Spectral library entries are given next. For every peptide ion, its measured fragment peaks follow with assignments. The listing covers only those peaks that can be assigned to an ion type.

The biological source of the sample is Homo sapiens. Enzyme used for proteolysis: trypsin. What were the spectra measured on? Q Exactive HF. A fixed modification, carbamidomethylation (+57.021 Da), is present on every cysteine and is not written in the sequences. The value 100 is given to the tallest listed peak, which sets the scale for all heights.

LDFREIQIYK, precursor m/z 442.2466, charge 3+
1) 101.071 9 immonium Q
2) 120.081 38 immonium F
3) 129.102 100 y1-H2O
4) 130.087 40 y1-NH3
5) 136.076 94 immonium Y
6) 147.113 77 y1
7) 201.123 36 a2
8) 229.119 23 b2
9) 310.176 86 y2
10) 423.259 10 y3
11) 534.297 7 y4-NH3
12) 548.811 54 y8++
13) 606.324 61 y9++
14) 661.331 11 b5
15) 874.473 27 a7
16) 902.471 48 b7
How sure: secure

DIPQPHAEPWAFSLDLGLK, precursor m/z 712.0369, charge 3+
1) 147.113 6 y1
2) 159.091 9 immonium W
3) 191.118 7 internal AF-CO
4) 201.123 100 a2
5) 219.113 6 internal AF
6) 226.119 21 internal PQ
7) 229.118 11 b2
8) 235.120 16 internal PH
9) 256.145 7 internal PW-CO
10) 284.139 7 internal PW
11) 317.218 10 y3
12) 430.302 18 y4
13) 435.198 19 internal PHAE
14) 460.232 6 internal PQPH
15) 531.265 7 internal PQPHA
16) 545.329 9 y5
17) 658.415 15 y6
18) 660.308 29 internal PQPHAE
19) 745.446 36 y7
20) 840.938 17 y15++
21) 888.426 6 b8
22) 892.514 42 y8
23) 953.495 12 y17++
24) 963.551 31 y9
25) 1149.633 6 y10
26) 1246.682 23 y11
27) 1375.735 6 y12
28) 1446.763 8 y13
How sure: secure

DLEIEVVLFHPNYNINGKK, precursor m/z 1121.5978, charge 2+
1) 201.123 14 a2
2) 229.118 20 b2
3) 243.133 6 internal LE
4) 358.161 40 b3
5) 398.217 12 internal LFH
6) 446.271 10 y4
7) 471.245 23 b4
8) 600.288 39 b5
9) 699.354 49 b6
10) 798.428 36 b7
11) 911.503 21 b8
12) 950.501 10 y8
13) 1030.526 14 y9-NH3
14) 1047.555 100 y9
15) 1113.090 18 precursor-NH3++
16) 1167.608 12 y10-NH3
17) 1184.617 52 y10
18) 1195.621 17 b10
19) 1331.690 44 y11
20) 1444.772 50 y12
21) 1543.827 23 y13
22) 1642.883 13 y14
23) 1771.942 10 y15
24) 1796.889 6 b15
How sure: secure

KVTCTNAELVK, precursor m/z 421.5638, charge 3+
1) 102.055 8 immonium E
2) 129.102 100 y1-H2O
3) 130.086 43 y1-NH3
4) 133.043 7 immonium C(cam)
5) 147.113 92 y1
6) 228.170 7 b2
7) 246.180 37 y2
8) 314.168 7 internal AEL
9) 329.217 10 b3
10) 359.264 21 y3
11) 488.307 24 y4
12) 489.244 9 b4
13) 559.348 40 y5
14) 590.294 18 b5
15) 656.362 7 y6-NH3
16) 673.380 10 y6
How sure: secure

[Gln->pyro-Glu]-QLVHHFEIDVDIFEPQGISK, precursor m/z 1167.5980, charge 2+
1) 226.118 8 internal PQ
2) 234.145 13 y2
3) 283.140 19 internal PQG
4) 396.225 15 internal PQGI
5) 404.249 23 y4
6) 433.254 11 a4
7) 461.249 30 b4
8) 570.314 24 a5
9) 598.310 31 b5
10) 629.361 100 y6
11) 658.819 9 b11++
12) 740.388 9 y7-H2O
13) 745.377 20 b6
14) 758.397 12 y7
15) 874.421 23 b7
16) 905.480 15 y8
17) 987.506 19 b8
18) 1006.003 8 y17++
19) 1018.550 14 y9
20) 1102.534 28 b9
21) 1133.583 11 y10
22) 1201.602 17 b10
23) 1232.646 11 y11
24) 1316.628 31 b11
25) 1347.677 11 y12
26) 1429.710 25 b12
27) 1460.749 12 y13
28) 1576.770 17 b13
29) 1589.804 15 y14
30) 1705.824 65 b14
31) 1736.863 23 y15
32) 1873.922 12 y16
How sure: secure